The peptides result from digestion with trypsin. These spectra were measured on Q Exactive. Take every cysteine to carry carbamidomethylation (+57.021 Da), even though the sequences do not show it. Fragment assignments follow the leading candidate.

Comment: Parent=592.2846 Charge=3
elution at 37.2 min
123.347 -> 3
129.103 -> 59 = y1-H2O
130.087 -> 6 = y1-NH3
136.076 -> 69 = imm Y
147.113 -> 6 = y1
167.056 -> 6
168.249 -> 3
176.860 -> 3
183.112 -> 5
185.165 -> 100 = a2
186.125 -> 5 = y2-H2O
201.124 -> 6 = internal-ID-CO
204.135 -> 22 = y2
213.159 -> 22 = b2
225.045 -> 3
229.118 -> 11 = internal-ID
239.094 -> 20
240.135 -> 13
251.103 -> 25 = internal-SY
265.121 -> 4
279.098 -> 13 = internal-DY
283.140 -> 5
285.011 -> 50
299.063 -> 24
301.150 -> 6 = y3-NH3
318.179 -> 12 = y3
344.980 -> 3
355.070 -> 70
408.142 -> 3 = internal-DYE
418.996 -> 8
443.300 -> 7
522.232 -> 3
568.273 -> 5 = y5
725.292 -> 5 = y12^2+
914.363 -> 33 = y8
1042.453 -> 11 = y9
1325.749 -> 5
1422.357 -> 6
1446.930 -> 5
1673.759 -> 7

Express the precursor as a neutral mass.
The expression (m/z − 1.00728) × 3 evaluates to 1773.832 Da.

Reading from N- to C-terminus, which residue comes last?
Lysine, K.

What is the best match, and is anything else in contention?
LVIDYEKGECSYNGK
Confidence: very strong, 99%